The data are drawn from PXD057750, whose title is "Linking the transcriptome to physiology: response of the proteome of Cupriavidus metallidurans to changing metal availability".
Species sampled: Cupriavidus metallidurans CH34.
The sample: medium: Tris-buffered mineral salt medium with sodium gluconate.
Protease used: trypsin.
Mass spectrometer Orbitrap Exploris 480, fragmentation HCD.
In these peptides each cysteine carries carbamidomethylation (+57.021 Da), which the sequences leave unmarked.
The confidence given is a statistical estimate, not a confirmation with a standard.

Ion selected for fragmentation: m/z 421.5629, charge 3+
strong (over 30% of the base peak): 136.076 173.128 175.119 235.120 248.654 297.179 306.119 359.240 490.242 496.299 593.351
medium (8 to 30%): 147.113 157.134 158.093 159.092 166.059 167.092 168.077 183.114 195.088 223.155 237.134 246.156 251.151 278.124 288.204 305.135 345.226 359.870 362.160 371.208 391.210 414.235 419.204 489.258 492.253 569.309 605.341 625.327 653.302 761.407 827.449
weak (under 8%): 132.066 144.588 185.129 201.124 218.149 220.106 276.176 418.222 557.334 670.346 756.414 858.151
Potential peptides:
1. QGHIAYPHLAR [secure]
Chemical formula: C57H87N19O14; Share of listed intensity explained: 68%; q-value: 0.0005; Protein: Succinyl-diaminopimelate desuccinylase (dapE, Q1LNH3); Species: Cupriavidus metallidurans; Specificity: one end was not made by the enzyme; Residues the ladder does not order: Q1-G2, H3-I4
Peak labels: immonium Y 136.076, int. IA-CO 157.134, a2+ 158.093, int. GH-CO 167.092, b2-H2O+ 168.077, y1+ 175.119, int. IA 185.129, int. GH 195.088, int. HI-CO 223.155, int. PH 235.120, y2+ 246.156, y4++ 248.654, int. HI 251.151, y5++ 297.179, b3-H2O+ 305.135, b3-NH3+ 306.119, y3+ 359.240, y9+++ 359.870, b4-H2O+ 418.222, b4-NH3+ 419.204, b5-H2O+ 489.258, b5-NH3+ 490.242, y4+ 496.299, y5+ 593.351, b6-NH3+ 653.302, y6+ 756.414, y7+ 827.449